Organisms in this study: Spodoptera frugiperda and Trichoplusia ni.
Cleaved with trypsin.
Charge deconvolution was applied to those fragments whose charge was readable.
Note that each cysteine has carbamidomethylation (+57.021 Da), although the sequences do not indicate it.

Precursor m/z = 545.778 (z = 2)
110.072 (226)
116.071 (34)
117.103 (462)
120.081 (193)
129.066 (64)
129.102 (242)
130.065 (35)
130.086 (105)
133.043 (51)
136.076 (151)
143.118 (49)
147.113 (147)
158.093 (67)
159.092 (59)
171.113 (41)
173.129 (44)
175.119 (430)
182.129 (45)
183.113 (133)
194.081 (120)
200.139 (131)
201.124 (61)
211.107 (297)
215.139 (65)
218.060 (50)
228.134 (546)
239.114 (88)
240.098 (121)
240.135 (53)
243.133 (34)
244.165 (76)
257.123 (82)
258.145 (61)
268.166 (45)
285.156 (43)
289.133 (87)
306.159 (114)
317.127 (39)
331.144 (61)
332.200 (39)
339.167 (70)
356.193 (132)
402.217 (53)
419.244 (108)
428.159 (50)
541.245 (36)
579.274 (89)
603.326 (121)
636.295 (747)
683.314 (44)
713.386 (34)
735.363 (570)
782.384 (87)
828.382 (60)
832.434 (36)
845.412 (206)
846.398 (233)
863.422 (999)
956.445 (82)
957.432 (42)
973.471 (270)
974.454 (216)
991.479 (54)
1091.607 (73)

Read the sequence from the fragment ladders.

Given a precursor m/z of 545.778 and a charge of 2+, the neutral mass equals 1089.541 Da.

Stepping through the y ions from the C-terminus, beginning from water plus a proton (19.018):
y1 175.119: +156.101 = R
y2 306.159: +131.040 = M
y3 419.244: +113.085 = L/I
y4 579.274: +160.030 = C(+57.02)
y5 636.295: +57.021 = G
y6 735.363: +99.068 = V
y7 863.422: +128.059 = Q
y8 991.479: +128.057 = Q
From: last y ion; to: whole peptide (MH+); difference: 99.07 = V

b ions read from the N-terminal end; the starting point is a proton (1.007):
b2 228.134: +227.127 = a mass that would fit A + R, or L/I + N, or Q + V
b3 356.193: +128.059 = Q

VQQVGCLMR matches; calculated mass 1089.542 Da. Telling L from I takes more than these masses.

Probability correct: 0.99
Explained peaks: imm. C(cam) 133.043; y1-17 158.093; y1 175.119; a2 200.139; b2-17 211.107; int GC 218.060; b2 228.134; int QQ 257.123; int QVG 285.156; y2-17 289.133; y2 306.159; int VGC 317.127; int GCL 331.144; b3-17 339.167; b3 356.193; y3-17 402.217; y3 419.244; y4 579.274; y5 636.295; y6 735.363; y7-17 846.398; y7 863.422; y8-17 974.454; y8 991.479